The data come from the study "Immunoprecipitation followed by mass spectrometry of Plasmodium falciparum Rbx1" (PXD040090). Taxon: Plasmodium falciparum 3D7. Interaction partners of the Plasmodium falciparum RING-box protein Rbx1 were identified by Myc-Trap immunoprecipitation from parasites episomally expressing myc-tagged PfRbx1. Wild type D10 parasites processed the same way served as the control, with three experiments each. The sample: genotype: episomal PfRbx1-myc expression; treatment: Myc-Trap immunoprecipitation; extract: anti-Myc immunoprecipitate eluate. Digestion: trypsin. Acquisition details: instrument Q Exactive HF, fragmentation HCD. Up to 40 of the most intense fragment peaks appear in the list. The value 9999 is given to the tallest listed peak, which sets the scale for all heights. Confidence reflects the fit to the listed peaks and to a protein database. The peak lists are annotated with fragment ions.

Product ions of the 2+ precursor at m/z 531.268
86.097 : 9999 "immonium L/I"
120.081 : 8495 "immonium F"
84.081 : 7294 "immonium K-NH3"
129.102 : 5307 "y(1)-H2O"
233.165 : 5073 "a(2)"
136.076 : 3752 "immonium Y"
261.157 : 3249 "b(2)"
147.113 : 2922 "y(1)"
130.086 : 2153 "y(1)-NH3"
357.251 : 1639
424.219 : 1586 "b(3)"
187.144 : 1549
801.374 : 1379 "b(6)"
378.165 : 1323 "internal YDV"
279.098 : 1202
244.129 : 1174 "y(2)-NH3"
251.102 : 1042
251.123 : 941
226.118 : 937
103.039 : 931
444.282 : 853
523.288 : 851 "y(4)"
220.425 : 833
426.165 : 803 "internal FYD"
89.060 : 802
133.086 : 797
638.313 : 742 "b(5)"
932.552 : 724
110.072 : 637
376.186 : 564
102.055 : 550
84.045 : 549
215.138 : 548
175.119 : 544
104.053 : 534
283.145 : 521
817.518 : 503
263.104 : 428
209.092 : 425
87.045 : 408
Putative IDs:
  LFYDVYNK [0.99]
Modified residues: none
Formula: C52H72N10O14
Calculated mass: 1060.5229 Da
Intensity explained: 75%
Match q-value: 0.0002
Protein: Uncharacterized protein (PF3D7_1013300, Q8IJR2)
Position in protein: 321-328
Organism: Plasmodium falciparum